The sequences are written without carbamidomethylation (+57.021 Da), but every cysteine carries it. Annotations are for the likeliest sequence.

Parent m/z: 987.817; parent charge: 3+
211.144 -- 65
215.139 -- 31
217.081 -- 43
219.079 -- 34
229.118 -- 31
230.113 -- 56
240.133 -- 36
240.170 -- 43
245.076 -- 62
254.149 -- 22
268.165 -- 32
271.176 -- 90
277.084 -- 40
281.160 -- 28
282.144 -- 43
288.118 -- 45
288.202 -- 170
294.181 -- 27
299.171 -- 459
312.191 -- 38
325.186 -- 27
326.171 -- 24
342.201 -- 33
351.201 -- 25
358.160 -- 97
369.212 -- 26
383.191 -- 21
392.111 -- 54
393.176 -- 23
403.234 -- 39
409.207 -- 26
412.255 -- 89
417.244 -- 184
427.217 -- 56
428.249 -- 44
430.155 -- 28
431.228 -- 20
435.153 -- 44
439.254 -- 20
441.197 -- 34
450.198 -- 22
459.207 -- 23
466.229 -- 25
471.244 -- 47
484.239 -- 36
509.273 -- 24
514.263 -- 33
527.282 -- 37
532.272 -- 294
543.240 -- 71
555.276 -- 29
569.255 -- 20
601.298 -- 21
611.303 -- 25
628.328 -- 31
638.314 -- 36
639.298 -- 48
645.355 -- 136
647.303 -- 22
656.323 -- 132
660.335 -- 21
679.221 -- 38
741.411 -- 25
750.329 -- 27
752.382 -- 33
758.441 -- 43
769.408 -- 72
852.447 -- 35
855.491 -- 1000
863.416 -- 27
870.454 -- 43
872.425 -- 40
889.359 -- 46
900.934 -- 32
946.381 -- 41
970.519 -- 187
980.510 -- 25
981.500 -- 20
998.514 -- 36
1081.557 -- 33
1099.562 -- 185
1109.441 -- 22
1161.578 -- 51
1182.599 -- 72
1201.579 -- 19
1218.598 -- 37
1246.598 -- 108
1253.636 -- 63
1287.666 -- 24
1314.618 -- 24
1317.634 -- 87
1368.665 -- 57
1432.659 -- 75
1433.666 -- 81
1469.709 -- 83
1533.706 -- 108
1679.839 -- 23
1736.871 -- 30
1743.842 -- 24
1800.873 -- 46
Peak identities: PI internal (211.144), IT internal (215.139), TD internal (217.081), AM(+15.99) internal (219.079), ID internal (229.118), TQ internal (230.113), DE internal (245.076), GPI internal (268.165), a(3) (271.176), M(+15.99)E internal (277.084), b(3)-H2O (281.160), b(3)-NH3 (282.144), TDA internal (288.118), y(2) (288.202), PIT-H2O internal (294.181), b(3) (299.171), PIT internal (312.191), DPL internal (326.171), LID internal (342.201), IDE internal (358.160), GPIT internal (369.212), M(+15.99)ED internal (392.111), TQY internal (393.176), b(4) (412.255), y(3) (417.244), PITD internal (427.217), y(7)++ (428.249), YGPI internal (431.228), TDAM(+15.99) internal (435.153), DPLI internal (439.254), TQYG internal (450.198), DEIT internal (459.207), LIDE internal (471.244), b(5)-H2O (509.273), y(4)-H2O (514.263), b(5) (527.282), y(4) (532.272), y(5)-NH3 (628.328), b(6)-H2O (638.314), b(6)-NH3 (639.298), y(5) (645.355), b(6) (656.323), y(6)-NH3 (741.411), b(7)-NH3 (752.382), y(6) (758.441), b(7) (769.408), b(8)-H2O (852.447), y(7) (855.491), y(15)-H2O++ (863.416), b(8) (870.454), y(15)++ (872.425), y(16)++ (900.934), y(8) (970.519), b(9)-H2O (980.510), b(9) (998.514), y(9)-H2O (1081.557), y(9) (1099.562), b(10) (1161.578), y(10)-CH4SO (1182.599), b(11)-NH3 (1201.579), b(11) (1218.598), y(10) (1246.598), y(11)-CH4SO (1253.636), y(11) (1317.634), y(12)-CH4SO (1368.665), y(12) (1432.659), y(12) iso1 (1433.666), y(13)-CH4SO (1469.709), y(13) (1533.706), y(15)-CH4SO (1679.839), y(16)-CH4SO (1736.871), y(15) (1743.842), y(16) (1800.873)
First choice: NALIDEITQYGPITDAM(+15.99)EDPLIDEIR
Match probability: 99%
Modifications: oxidation on M17; Calculated monoisotopic mass: 2960.4325 Da; Explained intensity: 87%; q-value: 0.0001; Protein's organism: Acetivibrio thermocellus; Order not shown by the fragments: N1-L3, P12-I13, I25-R26

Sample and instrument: Sample details: organism: SEM1b microbial consortium (Ruminiclostridium thermocellum, Coprothermobacter proteolyticus, Methanothermobacter thermautotrophicus and others); material: cells from culture; medium: spruce cellulose medium; time: 18 h. The peptides result from digestion with trypsin. The spectra come from Q Exactive, and fragmentation was by HCD.